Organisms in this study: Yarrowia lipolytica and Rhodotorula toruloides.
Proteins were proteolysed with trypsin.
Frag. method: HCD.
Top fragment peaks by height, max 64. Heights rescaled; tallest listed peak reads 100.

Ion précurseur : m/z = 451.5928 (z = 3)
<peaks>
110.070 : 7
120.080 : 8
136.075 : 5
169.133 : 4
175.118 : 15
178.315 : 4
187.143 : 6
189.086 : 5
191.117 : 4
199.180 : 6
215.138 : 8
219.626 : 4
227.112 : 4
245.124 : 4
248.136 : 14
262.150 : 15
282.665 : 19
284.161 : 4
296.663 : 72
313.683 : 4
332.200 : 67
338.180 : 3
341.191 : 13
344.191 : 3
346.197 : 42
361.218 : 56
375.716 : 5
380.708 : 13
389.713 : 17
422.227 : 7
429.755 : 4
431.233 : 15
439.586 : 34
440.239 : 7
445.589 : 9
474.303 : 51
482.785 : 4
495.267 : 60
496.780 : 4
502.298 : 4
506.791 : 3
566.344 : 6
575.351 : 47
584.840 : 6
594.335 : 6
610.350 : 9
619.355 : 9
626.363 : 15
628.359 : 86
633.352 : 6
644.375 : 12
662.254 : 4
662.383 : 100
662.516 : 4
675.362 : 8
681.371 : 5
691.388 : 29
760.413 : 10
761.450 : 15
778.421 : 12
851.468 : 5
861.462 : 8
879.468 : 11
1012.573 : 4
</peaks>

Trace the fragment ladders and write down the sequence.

Taking the precursor at m/z 451.5928 with its charge of 3+, we get a neutral mass of 1351.757 Da.

The y-ion series, read from the C-terminus, with a start of 19.018 (water plus a proton):
y1 175.118: +156.100 = R
y2 262.150: +87.032 = S
y3 361.218: +99.068 = V
y4 474.303: +113.085 = L/I
y5 575.351: +101.048 = T
y6 662.383: +87.032 = S
y7 761.450: +99.067 = V
y(n) 1012.573: +251.123 = an unresolved gap
Interval from the last y ion to the full peptide (MH+): 340.19 = an unresolved gap

In the b series, reading runs from the N-terminus and begins at a proton (1.007):
b(n) 341.191: +340.184 = an unresolved gap
b(n) 495.267: +154.076 = a gap that could be G + P
b(n) 691.388: +196.121 = a gap that could be P + V
b(n) 778.421: +87.033 = S
b(n) 879.468: +101.047 = T

Joining the ladders at b 495.267 and y 761.450: 97.05 = P

Combined: [340.184][154.076]PVSTLVSR. These steps give only the mass of each gap. L stands for leucine or isoleucine, which have the same mass.

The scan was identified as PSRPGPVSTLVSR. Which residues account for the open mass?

340.184: PSR, 340.186 by calculation
154.076: PG, 154.074 by calculation
Total: 1351.757 Da calculated, 1351.757 Da from the precursor.

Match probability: 0.99
Ions assigned: 175.118 is y1; 187.143 is internal-TL-CO; 189.086 is internal-ST; 215.138 is internal-TL; 219.626 is b4++; 245.124 is y2-NH3; 248.136 is b5++; 262.150 is y2; 284.161 is internal-PVS; 296.663 is b6++; 341.191 is b3; 344.191 is y3-NH3; 346.197 is b7++; 361.218 is y3; 380.708 is b8-H2O++; 389.713 is b8++; 429.755 is y8++; 431.233 is b9-H2O++; 440.239 is b9++; 445.589 is prec-H2O+++; 474.303 is y4; 495.267 is b5; 496.780 is b10++; 506.791 is y10++; 575.351 is y5; 584.840 is y11++; 619.355 is y12-H2O++; 628.359 is y12++; 644.375 is y6-H2O; 662.383 is y6; 691.388 is b7; 760.413 is b8-H2O; 761.450 is y7; 778.421 is b8; 851.468 is a9; 861.462 is b9-H2O; 879.468 is b9; 1012.573 is y10